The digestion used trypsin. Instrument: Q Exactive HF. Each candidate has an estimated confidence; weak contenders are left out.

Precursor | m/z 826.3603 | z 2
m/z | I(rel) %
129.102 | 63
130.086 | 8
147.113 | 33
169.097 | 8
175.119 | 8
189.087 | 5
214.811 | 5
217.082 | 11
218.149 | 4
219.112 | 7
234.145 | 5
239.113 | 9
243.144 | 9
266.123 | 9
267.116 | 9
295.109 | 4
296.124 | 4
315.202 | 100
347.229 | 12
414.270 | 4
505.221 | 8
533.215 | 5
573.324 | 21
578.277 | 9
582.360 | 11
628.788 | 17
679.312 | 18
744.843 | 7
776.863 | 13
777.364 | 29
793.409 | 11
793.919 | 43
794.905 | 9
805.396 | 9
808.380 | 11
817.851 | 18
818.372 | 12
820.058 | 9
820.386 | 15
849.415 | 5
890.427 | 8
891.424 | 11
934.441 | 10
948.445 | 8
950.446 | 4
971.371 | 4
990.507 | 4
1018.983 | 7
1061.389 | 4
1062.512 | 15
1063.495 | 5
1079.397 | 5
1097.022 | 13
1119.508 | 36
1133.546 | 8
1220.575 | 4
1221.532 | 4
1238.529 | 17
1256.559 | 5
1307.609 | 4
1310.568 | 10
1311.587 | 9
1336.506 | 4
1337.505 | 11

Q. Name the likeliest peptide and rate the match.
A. {"YMTHGNGASC(+57.02)PESLK": 0.99}

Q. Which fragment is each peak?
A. 129.102 -> y1-H2O, 1119.508 -> y11, 147.113 -> y1, 573.324 -> y5, 817.851 -> precursor-NH3(2+), 679.312 -> y13(2+), 628.788 -> y12(2+), 820.386 -> y7, 347.229 -> y3, 891.424 -> y8, 267.116 -> a2, 130.086 -> y1-NH3, 948.445 -> y9, 505.221 -> a4, 1079.397 -> b10, 1256.559 -> y12, 533.215 -> b4, 295.109 -> b2, 1061.389 -> b10-H2O

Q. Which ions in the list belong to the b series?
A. b2, b4 and b10.